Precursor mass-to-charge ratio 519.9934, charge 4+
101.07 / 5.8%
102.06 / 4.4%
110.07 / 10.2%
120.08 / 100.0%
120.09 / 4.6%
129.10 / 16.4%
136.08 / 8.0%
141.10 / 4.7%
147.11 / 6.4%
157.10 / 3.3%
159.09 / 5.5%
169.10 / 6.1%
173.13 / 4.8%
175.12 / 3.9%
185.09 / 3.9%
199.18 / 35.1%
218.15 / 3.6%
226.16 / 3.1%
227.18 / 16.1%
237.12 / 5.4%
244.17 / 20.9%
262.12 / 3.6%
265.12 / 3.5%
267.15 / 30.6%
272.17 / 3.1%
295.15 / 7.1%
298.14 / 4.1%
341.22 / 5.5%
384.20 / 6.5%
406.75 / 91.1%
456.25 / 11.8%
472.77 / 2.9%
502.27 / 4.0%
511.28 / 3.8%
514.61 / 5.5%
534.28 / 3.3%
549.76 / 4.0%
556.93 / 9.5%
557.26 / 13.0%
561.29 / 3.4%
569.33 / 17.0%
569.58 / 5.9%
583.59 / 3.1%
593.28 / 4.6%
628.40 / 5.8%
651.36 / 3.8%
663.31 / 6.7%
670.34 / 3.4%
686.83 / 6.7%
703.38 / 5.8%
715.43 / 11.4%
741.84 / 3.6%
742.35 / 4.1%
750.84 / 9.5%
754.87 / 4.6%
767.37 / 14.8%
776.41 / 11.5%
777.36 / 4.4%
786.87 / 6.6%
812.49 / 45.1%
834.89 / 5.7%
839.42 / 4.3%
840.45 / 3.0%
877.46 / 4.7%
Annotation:
| m/z | ion |
|---|---|
| 102.06 | imm E |
| 110.07 | imm H |
| 120.08 | imm F |
| 129.10 | y1-H2O |
| 147.11 | y1 |
| 159.09 | imm W |
| 218.15 | y2 |
| 267.15 | a2 |
| 295.15 | b2 |
| 298.14 | int. PAE |
| 384.20 | y7 2+ |
| 549.76 | y10 2+ |
| 556.93 | y15 3+ |
| 557.26 | y15 3+ isotope |
| 593.28 | y11 2+ |
| 670.34 | y6 |
| 703.38 | y7-CH4SO |
| 741.84 | y13-H2O 2+ |
| 750.84 | y13 2+ |
| 767.37 | y7 |
| 777.36 | y14-H2O 2+ |
| 834.89 | y15 2+ |
Plausible peptides:
#1 FFNPAEWSHGHPSFAM(ox)AK: 0.90
Precursor mass error: +6.4 ppm | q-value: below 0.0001 | From protein: Nitrate reductase (DEACI_2562, A0A8S0WZB7) | Protein positions: 468-485 | Species: Acididesulfobacillus acetoxydans

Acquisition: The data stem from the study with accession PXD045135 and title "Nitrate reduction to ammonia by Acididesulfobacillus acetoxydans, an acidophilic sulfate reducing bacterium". The analysed material came from Acididesulfobacillus acetoxydans. Recorded for this sample: strain: DSM 29876; material: cells; medium: anoxic basal medium with glycerol and yeast extract; time: mid-exponential phase; treatment: nitrate as electron acceptor (20 mM nitrate). Proteins were digested with trypsin. Spectra were recorded on Orbitrap Exploris 480 using HCD fragmentation.